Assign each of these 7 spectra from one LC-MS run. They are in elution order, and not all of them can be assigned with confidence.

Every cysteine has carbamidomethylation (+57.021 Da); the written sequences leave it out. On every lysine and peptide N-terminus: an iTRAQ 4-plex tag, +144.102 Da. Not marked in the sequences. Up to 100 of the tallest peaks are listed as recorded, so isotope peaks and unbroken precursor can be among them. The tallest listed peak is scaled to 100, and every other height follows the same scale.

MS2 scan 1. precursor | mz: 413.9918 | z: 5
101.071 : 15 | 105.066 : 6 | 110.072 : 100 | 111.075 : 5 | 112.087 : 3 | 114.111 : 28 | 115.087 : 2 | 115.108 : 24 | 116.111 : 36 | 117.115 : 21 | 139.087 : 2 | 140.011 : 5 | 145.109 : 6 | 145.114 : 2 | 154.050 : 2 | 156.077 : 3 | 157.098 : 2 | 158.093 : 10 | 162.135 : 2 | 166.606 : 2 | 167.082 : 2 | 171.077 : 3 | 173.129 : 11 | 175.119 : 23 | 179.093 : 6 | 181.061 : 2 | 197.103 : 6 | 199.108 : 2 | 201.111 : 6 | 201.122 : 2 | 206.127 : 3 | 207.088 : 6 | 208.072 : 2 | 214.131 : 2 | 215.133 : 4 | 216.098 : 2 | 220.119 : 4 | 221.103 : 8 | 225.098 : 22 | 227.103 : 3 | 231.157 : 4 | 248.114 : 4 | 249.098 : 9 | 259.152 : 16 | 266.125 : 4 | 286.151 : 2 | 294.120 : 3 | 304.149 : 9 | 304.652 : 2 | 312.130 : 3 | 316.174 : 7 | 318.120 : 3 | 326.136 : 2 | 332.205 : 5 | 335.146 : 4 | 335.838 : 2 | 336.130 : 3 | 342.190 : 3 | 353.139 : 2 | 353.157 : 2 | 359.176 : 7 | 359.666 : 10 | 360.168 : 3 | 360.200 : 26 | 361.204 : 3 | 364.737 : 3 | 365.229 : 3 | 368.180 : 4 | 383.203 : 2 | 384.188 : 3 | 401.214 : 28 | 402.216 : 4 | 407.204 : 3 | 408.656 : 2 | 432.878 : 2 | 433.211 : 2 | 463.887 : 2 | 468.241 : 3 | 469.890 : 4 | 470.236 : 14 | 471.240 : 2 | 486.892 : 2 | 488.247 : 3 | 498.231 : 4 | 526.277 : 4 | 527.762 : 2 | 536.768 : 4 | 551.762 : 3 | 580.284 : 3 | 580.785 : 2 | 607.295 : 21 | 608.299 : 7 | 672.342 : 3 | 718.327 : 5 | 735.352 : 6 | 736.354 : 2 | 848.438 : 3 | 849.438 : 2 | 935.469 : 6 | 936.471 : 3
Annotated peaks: 101.071 = immonium Q | 110.072 = immonium H | 111.075 = immonium H isotope | 112.087 = immonium R-NH3 | 114.111 = tag reporter | 115.108 = tag reporter | 116.111 = tag reporter | 117.115 = tag reporter | 145.109 = intact tag | 158.093 = y1-NH3+ | 173.129 = int. SI-CO | 175.119 = y1+ | 197.103 = int. HS-CO | 199.108 = int. TP | 201.111 = y3++ | 201.122 = int. SI | 207.088 = int. HS-H2O | 216.098 = int. SQ | 225.098 = int. HS | 227.103 = int. PE | 231.157 = a1+ | 259.152 = b1+ | 266.125 = int. QH | 286.151 = y2-H2O+ | 294.120 = int. SHS-H2O | 304.149 = y5-H3PO4++ | 304.652 = y5-H3PO4++ isotope | 312.130 = int. SHS | 332.205 = a2+ | 335.146 = int. SQH-H2O | 342.190 = b2-H2O+ | 353.139 = y5++ | 353.157 = int. SQH | 360.200 = b2+ | 361.204 = b2+ isotope | 368.180 = y6-H3PO4++ | 383.203 = y3-H2O+ | 384.188 = y3-NH3+ | 401.214 = y3+ | 402.216 = y3+ isotope | 408.656 = y6-NH3++ | 468.241 = y8-H3PO4++ | 470.236 = y4-H3PO4+ | 471.240 = y4-H3PO4+ isotope | 526.277 = b4-H2O+ | 536.768 = y9-H3PO4++ | 551.762 = b9-H2O++ | 580.284 = y10-H3PO4++ | 580.785 = y10-H3PO4++ isotope | 607.295 = y5-H3PO4+ | 608.299 = y5-H3PO4+ isotope | 672.342 = b5+ | 735.352 = y6-H3PO4+ | 736.354 = y6-H3PO4+ isotope | 848.438 = y7-H3PO4+ | 849.438 = y7-H3PO4+ isotope | 935.469 = y8-H3PO4+ | 936.471 = y8-H3PO4+ isotope
Peptide: NTPSQHSHSIQHS(+79.97)PER
Est. probability: 95%
Modified residues: phosphorylation on S13
Residues whose order the peaks leave open: P3-Q5, H6-Q11, H12-S13, P14-E15

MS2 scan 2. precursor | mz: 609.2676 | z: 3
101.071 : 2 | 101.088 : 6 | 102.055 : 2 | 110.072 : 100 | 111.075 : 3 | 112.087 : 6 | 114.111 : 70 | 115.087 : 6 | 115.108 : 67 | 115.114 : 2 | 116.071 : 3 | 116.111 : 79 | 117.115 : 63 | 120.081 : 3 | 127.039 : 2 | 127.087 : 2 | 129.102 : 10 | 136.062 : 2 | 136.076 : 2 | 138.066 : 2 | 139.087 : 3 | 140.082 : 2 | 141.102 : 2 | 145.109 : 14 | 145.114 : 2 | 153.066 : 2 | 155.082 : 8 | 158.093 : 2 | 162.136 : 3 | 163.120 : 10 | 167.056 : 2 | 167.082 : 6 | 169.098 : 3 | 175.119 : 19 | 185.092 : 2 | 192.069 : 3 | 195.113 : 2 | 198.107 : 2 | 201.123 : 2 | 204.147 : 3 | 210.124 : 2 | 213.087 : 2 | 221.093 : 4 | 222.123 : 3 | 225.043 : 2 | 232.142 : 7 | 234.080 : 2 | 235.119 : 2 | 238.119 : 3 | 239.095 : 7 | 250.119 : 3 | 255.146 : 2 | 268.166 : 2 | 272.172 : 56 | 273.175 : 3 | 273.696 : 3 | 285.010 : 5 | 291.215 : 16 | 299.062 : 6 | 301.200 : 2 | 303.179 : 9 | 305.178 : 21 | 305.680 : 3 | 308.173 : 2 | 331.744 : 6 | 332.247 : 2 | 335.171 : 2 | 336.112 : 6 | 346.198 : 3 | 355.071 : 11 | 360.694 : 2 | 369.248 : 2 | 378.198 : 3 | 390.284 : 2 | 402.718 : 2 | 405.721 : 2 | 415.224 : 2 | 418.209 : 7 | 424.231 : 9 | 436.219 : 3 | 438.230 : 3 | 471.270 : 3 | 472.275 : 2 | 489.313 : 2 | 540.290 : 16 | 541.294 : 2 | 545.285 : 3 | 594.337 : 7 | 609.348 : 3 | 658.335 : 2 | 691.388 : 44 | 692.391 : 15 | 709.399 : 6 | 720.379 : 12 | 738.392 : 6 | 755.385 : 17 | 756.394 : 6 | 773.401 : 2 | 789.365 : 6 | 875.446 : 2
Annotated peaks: 110.072 = immonium H | 111.075 = immonium H isotope | 112.087 = immonium R-NH3 | 114.111 = tag reporter | 115.108 = tag reporter | 115.114 = tag reporter | 116.111 = tag reporter | 117.115 = tag reporter | 127.087 = int. PG-CO | 141.102 = int. AP-CO | 145.109 = intact tag | 155.082 = int. PG | 158.093 = y1-NH3+ | 169.098 = int. AP | 175.119 = y1+ | 204.147 = a1+ | 232.142 = b1+ | 235.119 = int. HP | 255.146 = y2-NH3+ | 268.166 = int. PGL | 272.172 = y2+ | 273.175 = y2+ isotope | 303.179 = b2+ | 378.198 = y7-H3PO4++ | 438.230 = b8-H3PO4++ | 471.270 = b4+ | 472.275 = b4+ isotope | 540.290 = b5-H3PO4+ | 541.294 = b5-H3PO4+ isotope | 658.335 = y6-H3PO4+ | 738.392 = b7-H3PO4+ | 755.385 = y7-H3PO4+ | 756.394 = y7-H3PO4+ isotope | 789.365 = y7-CH4SO+ | 875.446 = b8-H3PO4+
Peptide: SAPAS(+79.97)PTHPGLM(+15.99)S(+79.97)PR
Est. probability: 85%
Not ruled out: SAPASPT(+79.97)HPGLM(+15.99)S(+79.97)PR, probability 10%
Modified residues: phosphorylation on S5, oxidation on M12 and phosphorylation on S13
Residues whose order the peaks leave open: P3-A4, S5-S13

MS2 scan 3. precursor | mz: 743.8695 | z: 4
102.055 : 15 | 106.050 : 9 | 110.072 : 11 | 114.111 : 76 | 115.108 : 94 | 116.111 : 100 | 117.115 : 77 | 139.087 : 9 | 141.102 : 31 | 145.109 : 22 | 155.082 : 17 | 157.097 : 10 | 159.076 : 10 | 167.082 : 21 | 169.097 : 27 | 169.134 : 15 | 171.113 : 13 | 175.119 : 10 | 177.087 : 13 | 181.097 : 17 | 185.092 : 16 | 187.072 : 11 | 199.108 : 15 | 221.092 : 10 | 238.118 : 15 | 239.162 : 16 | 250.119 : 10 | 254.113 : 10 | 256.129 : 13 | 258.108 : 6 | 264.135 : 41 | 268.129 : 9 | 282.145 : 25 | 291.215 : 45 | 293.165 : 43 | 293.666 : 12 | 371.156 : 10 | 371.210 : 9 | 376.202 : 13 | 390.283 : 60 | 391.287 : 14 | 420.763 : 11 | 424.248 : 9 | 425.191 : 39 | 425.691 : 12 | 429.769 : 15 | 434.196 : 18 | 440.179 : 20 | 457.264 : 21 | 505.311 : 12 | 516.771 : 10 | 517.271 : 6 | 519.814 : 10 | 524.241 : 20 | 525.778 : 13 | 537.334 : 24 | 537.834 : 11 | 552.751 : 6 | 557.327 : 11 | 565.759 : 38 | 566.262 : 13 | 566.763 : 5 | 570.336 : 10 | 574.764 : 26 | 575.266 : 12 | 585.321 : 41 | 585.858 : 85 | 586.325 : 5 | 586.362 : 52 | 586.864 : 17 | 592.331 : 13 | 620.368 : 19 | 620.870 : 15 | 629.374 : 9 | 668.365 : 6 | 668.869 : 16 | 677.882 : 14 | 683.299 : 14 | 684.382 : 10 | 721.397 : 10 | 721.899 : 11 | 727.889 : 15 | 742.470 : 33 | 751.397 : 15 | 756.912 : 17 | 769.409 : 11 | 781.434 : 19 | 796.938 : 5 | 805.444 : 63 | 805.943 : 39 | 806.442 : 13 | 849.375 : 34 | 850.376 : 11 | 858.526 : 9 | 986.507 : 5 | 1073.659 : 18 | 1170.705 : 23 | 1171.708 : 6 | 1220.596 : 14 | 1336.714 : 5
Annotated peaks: 114.111 = tag reporter | 115.108 = tag reporter | 116.111 = tag reporter | 117.115 = tag reporter | 141.102 = int. PA-CO | 145.109 = intact tag | 157.097 = int. PS-CO | 159.076 = int. AS | 167.082 = int. PS-H2O | 169.097 = int. PA | 171.113 = int. PT-CO | 181.097 = int. PT-H2O | 185.092 = int. PS | 199.108 = int. PT | 238.118 = int. PAS-H2O | 256.129 = int. PAS | 264.135 = int. PSP-H2O | 282.145 = int. PSP | 291.215 = y1+ | 293.165 = b4-H3PO4++ | 293.666 = b4-H3PO4++ isotope | 371.156 = int. PASD | 390.283 = y2+ | 391.287 = y2+ isotope | 425.191 = b6-H2O++ | 425.691 = b6-H2O++ isotope | 434.196 = b6++ | 457.264 = b3-H3PO4+ | 505.311 = y3+ | 524.241 = b8-H2O++ | 537.334 = y7++ | 537.834 = y7++ isotope | 574.764 = b9-H2O++ | 575.266 = b9-H2O++ isotope | 585.321 = b4-H3PO4+ | 585.858 = y8++ | 586.325 = b4-H3PO4+ isotope | 586.362 = y8++ isotope | 586.864 = y8++ 2nd isotope | 620.368 = y9-H3PO4++ | 620.870 = y9-H3PO4++ isotope | 668.365 = b12-H3PO4++ | 677.882 = y10-H3PO4++ | 683.299 = b4+ | 684.382 = int. PAKQD | 721.397 = y11-H3PO4++ | 721.899 = y11-H3PO4++ isotope | 756.912 = y12-H3PO4++ | 769.409 = b6-H3PO4+ | 781.434 = int. PPAKQD | 805.444 = y13-H3PO4++ | 805.943 = y13-H3PO4++ isotope | 806.442 = y13-H3PO4++ 2nd isotope | 849.375 = b6-H2O+ | 850.376 = b6-H2O+ isotope | 1073.659 = y7+ | 1170.705 = y8+ | 1171.708 = y8+ isotope
Peptide: RSS(+79.97)QPSPTTVPASDS(+79.97)PPAKQDVK
Est. probability: 65%
Not ruled out: RS(+79.97)SQPSPTTVPASDS(+79.97)PPAKQDVK, probability 25%

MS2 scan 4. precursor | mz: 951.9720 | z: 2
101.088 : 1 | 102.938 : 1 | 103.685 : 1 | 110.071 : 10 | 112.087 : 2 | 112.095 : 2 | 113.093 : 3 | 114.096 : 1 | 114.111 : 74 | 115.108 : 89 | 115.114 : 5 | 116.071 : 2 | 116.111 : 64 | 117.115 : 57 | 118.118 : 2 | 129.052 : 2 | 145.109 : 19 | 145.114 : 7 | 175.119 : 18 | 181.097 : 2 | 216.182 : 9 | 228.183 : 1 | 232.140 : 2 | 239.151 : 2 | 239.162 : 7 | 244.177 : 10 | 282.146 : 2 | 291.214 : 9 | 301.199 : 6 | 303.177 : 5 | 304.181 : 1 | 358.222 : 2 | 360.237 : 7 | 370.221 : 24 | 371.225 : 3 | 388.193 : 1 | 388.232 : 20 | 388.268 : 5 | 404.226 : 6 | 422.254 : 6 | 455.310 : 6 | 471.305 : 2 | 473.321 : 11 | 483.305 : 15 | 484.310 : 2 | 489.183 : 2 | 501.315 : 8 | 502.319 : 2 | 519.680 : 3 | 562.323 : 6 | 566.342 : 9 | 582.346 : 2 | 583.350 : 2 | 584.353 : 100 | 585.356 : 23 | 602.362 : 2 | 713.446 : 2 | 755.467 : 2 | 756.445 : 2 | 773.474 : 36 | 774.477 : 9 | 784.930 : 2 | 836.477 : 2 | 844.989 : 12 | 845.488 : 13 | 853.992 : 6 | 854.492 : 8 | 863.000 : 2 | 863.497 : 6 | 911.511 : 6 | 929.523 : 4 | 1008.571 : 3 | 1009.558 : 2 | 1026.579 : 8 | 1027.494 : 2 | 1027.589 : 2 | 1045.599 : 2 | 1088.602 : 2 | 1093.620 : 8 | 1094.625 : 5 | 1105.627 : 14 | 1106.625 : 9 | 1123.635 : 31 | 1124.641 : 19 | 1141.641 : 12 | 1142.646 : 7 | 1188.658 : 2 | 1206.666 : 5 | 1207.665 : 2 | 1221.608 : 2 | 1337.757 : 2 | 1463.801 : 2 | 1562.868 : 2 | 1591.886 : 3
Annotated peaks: 112.087 = immonium R-NH3 | 114.111 = tag reporter | 115.108 = tag reporter | 115.114 = tag reporter | 116.111 = tag reporter | 117.115 = tag reporter | 118.118 = tag reporter isotope | 145.109 = intact tag | 175.119 = y1+ | 216.182 = a1+ | 244.177 = b1+ | 282.146 = int. PPS | 301.199 = b2+ | 303.177 = y2+ | 304.181 = y2+ isotope | 360.237 = a3+ | 370.221 = b3-H2O+ | 371.225 = b3-H2O+ isotope | 388.232 = b3+ | 404.226 = y3+ | 471.305 = int. PKT | 473.321 = a4+ | 483.305 = b4-H2O+ | 484.310 = b4-H2O+ isotope | 501.315 = b4+ | 502.319 = b4+ isotope | 562.323 = y9-H3PO4++ | 584.353 = b5-H3PO4+ | 585.356 = b5-H3PO4+ isotope | 755.467 = y5-H2O+ | 756.445 = y5-NH3+ | 773.474 = y5+ | 774.477 = y5+ isotope | 929.523 = y7-H3PO4+ | 1026.579 = y8-H3PO4+ | 1027.589 = y8-H3PO4+ isotope | 1123.635 = y9-H3PO4+ | 1124.641 = y9-H3PO4+ isotope | 1221.608 = y9+
Peptide: VGSLT(+79.97)PPSS(+79.97)PKTQR
Est. probability: 90%
Not ruled out: VGSLT(+79.97)PPS(+79.97)SPKTQR, probability 5%
Modified residues: phosphorylation on T5 and phosphorylation on S9
Residues whose order the peaks leave open: P6-S9, P10-K11

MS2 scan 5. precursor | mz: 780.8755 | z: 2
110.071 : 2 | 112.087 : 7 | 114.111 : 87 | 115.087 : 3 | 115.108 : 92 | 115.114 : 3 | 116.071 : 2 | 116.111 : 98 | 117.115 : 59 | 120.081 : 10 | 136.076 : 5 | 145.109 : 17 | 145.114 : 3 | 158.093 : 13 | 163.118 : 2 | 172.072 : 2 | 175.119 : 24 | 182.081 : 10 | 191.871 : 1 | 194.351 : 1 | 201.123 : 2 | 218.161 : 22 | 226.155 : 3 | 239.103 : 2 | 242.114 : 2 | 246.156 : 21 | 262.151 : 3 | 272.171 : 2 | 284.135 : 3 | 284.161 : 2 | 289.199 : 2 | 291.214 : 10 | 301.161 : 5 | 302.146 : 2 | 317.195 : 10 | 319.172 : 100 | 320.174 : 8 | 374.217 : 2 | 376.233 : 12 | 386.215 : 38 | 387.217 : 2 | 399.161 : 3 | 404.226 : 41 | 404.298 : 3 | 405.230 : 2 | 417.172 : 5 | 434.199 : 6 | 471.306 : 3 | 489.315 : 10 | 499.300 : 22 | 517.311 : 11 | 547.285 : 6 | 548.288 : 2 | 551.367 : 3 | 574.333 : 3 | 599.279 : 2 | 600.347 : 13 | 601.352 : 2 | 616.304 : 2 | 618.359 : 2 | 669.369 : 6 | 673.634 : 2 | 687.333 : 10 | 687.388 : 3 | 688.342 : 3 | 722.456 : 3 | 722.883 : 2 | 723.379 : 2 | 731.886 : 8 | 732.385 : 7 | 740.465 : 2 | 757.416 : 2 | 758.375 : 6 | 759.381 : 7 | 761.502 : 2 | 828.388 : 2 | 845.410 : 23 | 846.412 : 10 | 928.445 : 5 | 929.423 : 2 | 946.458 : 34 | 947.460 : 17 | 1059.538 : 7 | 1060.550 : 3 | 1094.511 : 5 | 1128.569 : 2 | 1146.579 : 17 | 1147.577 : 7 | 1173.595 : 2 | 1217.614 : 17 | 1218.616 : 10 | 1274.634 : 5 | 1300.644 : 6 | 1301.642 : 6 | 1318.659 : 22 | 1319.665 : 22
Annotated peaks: 112.087 = immonium R-NH3 | 114.111 = tag reporter | 115.108 = tag reporter | 115.114 = tag reporter | 116.111 = tag reporter | 117.115 = tag reporter | 145.109 = intact tag | 158.093 = y1-NH3+ | 175.119 = y1+ | 201.123 = int. SL | 218.161 = a1+ | 246.156 = b1+ | 262.151 = y2+ | 289.199 = a2+ | 301.161 = y3-H2O+ | 302.146 = y3-NH3+ | 317.195 = b2+ | 319.172 = y3+ | 320.174 = y3+ isotope | 376.233 = a3+ | 386.215 = b3-H2O+ | 387.217 = b3-H2O+ isotope | 404.226 = b3+ | 405.230 = b3+ isotope | 417.172 = y4-NH3+ | 434.199 = y4+ | 489.315 = a4+ | 499.300 = b4-H2O+ | 517.311 = b4+ | 547.285 = y5+ | 548.288 = y5+ isotope | 600.347 = b5-H2O+ | 601.352 = b5-H2O+ isotope | 616.304 = y6-H3PO4+ | 618.359 = b5+ | 731.886 = precursor-H3PO4++ | 732.385 = precursor-H3PO4++ isotope | 758.375 = y8-H3PO4+ | 845.410 = y9-H3PO4+ | 846.412 = y9-H3PO4+ isotope | 946.458 = y10-H3PO4+ | 947.460 = y10-H3PO4+ isotope | 1059.538 = y11-H3PO4+ | 1060.550 = y11-H3PO4+ isotope | 1146.579 = y12-H3PO4+ | 1147.577 = y12-H3PO4+ isotope | 1217.614 = y13-H3PO4+ | 1218.616 = y13-H3PO4+ isotope
Peptide: TASLTSAAS(+79.97)IDGSR
Est. probability: 98%
Modified residues: phosphorylation on S9
Residues whose order the peaks leave open: S6-S9

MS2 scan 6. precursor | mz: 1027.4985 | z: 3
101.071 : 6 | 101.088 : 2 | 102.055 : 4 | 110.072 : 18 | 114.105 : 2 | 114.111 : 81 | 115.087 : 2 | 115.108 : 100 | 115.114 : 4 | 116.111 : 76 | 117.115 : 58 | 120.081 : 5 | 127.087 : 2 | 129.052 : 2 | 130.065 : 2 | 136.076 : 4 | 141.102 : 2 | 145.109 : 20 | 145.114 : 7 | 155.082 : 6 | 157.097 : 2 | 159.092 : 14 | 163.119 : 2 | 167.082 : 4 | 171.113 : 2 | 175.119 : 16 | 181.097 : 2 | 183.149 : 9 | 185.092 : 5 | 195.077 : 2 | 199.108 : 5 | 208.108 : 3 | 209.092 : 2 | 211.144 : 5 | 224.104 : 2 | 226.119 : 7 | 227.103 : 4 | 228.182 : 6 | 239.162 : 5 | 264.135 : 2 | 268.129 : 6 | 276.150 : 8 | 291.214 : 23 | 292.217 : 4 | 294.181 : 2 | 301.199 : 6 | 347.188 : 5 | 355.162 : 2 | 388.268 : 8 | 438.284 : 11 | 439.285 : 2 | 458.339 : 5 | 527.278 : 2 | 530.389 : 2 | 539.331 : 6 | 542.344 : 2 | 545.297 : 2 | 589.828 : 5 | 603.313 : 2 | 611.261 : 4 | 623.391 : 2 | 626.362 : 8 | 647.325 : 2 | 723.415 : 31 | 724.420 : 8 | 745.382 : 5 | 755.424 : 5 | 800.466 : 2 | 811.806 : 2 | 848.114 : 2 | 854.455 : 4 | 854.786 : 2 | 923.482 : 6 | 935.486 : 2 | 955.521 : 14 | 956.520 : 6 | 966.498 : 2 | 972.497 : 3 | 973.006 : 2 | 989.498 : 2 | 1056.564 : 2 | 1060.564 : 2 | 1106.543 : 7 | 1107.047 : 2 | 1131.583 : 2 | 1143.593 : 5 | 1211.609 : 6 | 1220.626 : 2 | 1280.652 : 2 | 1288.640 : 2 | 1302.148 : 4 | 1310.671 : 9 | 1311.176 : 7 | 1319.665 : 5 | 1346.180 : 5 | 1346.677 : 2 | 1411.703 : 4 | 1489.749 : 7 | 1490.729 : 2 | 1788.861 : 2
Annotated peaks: 101.071 = immonium Q | 102.055 = immonium E | 114.105 = tag reporter | 114.111 = tag reporter | 115.108 = tag reporter | 115.114 = tag reporter | 116.111 = tag reporter | 117.115 = tag reporter | 145.109 = intact tag | 175.119 = y1+ | 545.297 = y4+ | 745.382 = y6+ | 955.521 = y8+ | 956.520 = y8+ isotope | 1056.564 = y9+ | 1106.543 = y21-H2O++ | 1107.047 = y21-H2O++ isotope | 1143.593 = y10+ | 1211.609 = y23-H2O++ | 1220.626 = y23++ | 1310.671 = y25-H3PO4++ | 1311.176 = y25-H3PO4++ isotope | 1346.180 = y26-H3PO4++ | 1346.677 = y26-H3PO4++ isotope | 1489.749 = y14+ | 1788.861 = y17+
Peptide: M(+15.99)APT(+79.97)PIPTRSPSDSSTASTPIAEQIER
Est. probability: 45%
Not ruled out: M(+15.99)APTPIPTRS(+79.97)PSDSSTASTPIAEQIER, probability 30%; M(+15.99)APTPIPT(+79.97)RSPSDSSTASTPIAEQIER, probability 5%

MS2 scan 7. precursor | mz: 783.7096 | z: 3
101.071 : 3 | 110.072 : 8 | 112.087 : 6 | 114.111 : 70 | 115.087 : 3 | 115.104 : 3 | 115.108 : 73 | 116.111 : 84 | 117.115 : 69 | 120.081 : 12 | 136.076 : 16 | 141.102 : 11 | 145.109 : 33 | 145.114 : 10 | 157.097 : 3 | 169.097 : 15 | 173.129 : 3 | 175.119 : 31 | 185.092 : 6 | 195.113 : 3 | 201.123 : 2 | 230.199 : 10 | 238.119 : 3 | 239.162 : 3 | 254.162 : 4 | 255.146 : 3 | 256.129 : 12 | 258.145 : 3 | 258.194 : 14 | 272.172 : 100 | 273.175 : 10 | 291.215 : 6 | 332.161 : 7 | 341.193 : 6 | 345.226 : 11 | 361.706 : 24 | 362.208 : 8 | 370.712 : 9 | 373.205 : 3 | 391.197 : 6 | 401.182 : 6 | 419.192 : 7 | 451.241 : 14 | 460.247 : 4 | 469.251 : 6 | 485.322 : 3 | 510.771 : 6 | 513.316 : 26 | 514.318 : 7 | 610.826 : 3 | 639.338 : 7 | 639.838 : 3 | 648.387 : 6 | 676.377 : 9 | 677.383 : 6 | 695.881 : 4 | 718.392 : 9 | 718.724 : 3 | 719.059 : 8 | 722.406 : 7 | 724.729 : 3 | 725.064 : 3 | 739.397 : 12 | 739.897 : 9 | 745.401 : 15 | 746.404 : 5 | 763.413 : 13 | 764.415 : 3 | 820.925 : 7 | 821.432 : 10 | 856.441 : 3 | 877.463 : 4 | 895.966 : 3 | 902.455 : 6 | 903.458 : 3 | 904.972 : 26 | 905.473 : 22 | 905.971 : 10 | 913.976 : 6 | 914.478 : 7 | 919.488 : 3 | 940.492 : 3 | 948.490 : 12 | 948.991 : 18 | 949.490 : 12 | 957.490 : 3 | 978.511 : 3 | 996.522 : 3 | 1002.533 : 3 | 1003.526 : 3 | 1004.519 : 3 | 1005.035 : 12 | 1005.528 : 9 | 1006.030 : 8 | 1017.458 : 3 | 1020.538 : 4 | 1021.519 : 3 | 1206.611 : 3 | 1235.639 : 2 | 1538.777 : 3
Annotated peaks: 101.071 = immonium Q | 112.087 = immonium R-NH3 | 114.111 = tag reporter | 115.104 = tag reporter | 115.108 = tag reporter | 116.111 = tag reporter | 117.115 = tag reporter | 136.076 = immonium Y | 141.102 = int. PA-CO | 145.109 = intact tag | 157.097 = int. SP-CO | 169.097 = int. PA | 173.129 = int. SL-CO | 175.119 = y1+ | 185.092 = int. SP | 201.123 = int. SL | 230.199 = a1+ | 238.119 = int. SPA-H2O | 254.162 = y2-H2O+ | 255.146 = y2-NH3+ | 256.129 = int. SPA | 258.145 = int. SLG | 258.194 = b1+ | 272.172 = y2+ | 273.175 = y2+ isotope | 332.161 = int. PAY | 341.193 = y3-H3PO4+ | 345.226 = b2+ | 361.706 = y6-H3PO4++ | 362.208 = y6-H3PO4++ isotope | 419.192 = int. SPAY | 469.251 = y4-H3PO4+ | 485.322 = a4+ | 513.316 = b4+ | 514.318 = b4+ isotope | 648.387 = a5+ | 676.377 = b5+ | 677.383 = b5+ isotope | 722.406 = y6-H3PO4+ | 745.401 = b6-H2O+ | 746.404 = b6-H2O+ isotope | 763.413 = b6+ | 764.415 = b6+ isotope | 1002.533 = b9-H2O+ | 1017.458 = y9-H3PO4+
Peptide: LSPAYSLGSLTGAS(+79.97)PRQS(+79.97)PR
Est. probability: 95%
Modified residues: phosphorylation on S14 and phosphorylation on S18
Residues whose order the peaks leave open: P3-A4, L7-S18

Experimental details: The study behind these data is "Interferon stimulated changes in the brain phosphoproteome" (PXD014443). Origin (species): Mus musculus. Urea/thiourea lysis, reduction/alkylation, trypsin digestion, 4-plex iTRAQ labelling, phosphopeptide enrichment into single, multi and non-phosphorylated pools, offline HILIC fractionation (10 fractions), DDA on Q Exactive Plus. Sample conditions: material: primary astrocytes; extract: singly phosphorylated peptides; fraction: 2. Proteolysis: trypsin.